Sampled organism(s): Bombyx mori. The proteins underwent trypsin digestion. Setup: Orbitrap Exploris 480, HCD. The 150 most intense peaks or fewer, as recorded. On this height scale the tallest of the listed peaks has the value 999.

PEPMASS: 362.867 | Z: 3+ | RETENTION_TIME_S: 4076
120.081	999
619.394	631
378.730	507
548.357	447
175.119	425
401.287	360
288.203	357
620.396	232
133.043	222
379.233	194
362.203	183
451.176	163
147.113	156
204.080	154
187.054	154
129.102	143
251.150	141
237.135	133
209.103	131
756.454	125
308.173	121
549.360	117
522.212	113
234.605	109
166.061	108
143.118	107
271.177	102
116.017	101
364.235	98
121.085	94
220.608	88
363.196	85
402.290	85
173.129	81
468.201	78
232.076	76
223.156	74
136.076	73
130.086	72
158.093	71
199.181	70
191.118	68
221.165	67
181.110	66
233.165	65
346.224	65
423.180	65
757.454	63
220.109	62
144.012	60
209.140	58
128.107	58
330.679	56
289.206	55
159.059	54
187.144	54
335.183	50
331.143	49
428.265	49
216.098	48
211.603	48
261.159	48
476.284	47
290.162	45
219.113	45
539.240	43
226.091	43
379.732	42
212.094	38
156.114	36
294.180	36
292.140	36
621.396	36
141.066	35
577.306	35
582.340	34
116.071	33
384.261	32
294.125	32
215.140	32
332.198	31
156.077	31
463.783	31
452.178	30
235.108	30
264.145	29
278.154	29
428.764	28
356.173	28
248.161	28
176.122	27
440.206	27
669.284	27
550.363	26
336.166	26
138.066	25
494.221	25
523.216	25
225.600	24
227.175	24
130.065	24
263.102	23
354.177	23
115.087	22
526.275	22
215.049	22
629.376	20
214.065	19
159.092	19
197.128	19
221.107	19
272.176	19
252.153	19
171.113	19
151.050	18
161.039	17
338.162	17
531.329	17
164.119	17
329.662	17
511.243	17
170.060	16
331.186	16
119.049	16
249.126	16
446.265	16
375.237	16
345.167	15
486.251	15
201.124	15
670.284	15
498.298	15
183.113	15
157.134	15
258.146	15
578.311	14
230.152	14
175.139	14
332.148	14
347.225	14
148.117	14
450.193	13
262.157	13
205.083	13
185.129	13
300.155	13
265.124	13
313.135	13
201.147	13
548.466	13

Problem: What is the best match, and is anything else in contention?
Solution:
* C(cam)AVHAFLLR - firm, 99%

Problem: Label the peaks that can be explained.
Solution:
- 120.081: immonium F
- 121.085: immonium F iso1
- 133.043: a_1
- 143.118: int AV-CO
- 158.093: y_1-NH3
- 171.113: int AV
- 175.119: y_1
- 176.122: y_1 iso1
- 181.110: int HA-CO
- 191.118: int AF-CO
- 199.181: int LL-CO
- 201.147: y_3 2+
- 204.080: a_2
- 205.083: a_2 iso1
- 209.103: int HA
- 209.140: int VH-CO
- 214.065: b_2-H2O
- 219.113: int AF
- 225.600: b_4-H2O 2+
- 227.175: int LL
- 232.076: b_2
- 233.165: int FL-CO
- 234.605: b_4 2+
- 235.108: b_4 2+ iso1
- 237.135: int VH
- 261.159: int FL
- 271.177: y_2-NH3
- 288.203: y_2
- 289.206: y_2 iso1
- 308.173: int AVH
- 313.135: b_3-H2O
- 331.143: b_3
- 332.148: b_3 iso1
- 332.198: int AFL
- 356.173: int HAF
- 378.730: y_6 2+
- 379.233: y_6 2+ iso1
- 379.732: y_6 2+ iso2
- 384.261: y_3-NH3
- 401.287: y_3
- 402.290: y_3 iso1
- 428.265: y_7 2+
- 428.764: y_7 2+ iso1
- 440.206: a_4
- 450.193: b_4-H2O
- 463.783: y_8 2+
- 468.201: b_4
- 511.243: a_5
- 531.329: y_4-NH3
- 539.240: b_5
- 548.357: y_4
- 549.360: y_4 iso1
- 550.363: y_4 iso2
- 619.394: y_5
- 620.396: y_5 iso1
- 621.396: y_5 iso2
- 756.454: y_6
- 757.454: y_6 iso1

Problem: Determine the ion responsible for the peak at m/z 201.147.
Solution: The peak at m/z 201.147 is y_3 2+: the last 3 residues (LLR), charge 2+.

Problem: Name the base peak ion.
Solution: mz=120.081; ion=immonium F; description=the immonium ion of phenylalanine

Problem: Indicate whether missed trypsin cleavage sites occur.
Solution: Missed sites: 0.

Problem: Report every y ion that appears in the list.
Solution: y1, y2, y3, y4, y5, y6, y7 and y8.